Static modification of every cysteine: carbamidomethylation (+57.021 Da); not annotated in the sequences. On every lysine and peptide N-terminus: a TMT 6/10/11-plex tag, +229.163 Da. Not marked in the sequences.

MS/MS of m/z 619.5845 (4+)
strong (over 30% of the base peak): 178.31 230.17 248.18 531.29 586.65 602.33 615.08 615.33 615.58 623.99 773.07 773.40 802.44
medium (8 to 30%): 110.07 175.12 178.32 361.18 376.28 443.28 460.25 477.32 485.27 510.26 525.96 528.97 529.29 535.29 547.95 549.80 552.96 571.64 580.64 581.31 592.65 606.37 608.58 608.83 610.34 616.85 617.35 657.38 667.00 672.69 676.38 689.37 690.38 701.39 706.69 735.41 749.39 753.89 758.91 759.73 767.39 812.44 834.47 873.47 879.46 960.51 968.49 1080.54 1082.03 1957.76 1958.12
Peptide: unassigned

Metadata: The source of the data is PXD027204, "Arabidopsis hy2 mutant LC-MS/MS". The sample was obtained from Arabidopsis thaliana. Experimental condition: strain: Col-4; material: seedlings; genotype: wild type; medium: half-strength Murashige and Skoog, 1% sucrose, agar; fraction: 5. The peptides come from proteins digested with trypsin. How were the spectra acquired? On Orbitrap Fusion Lumos, using HCD.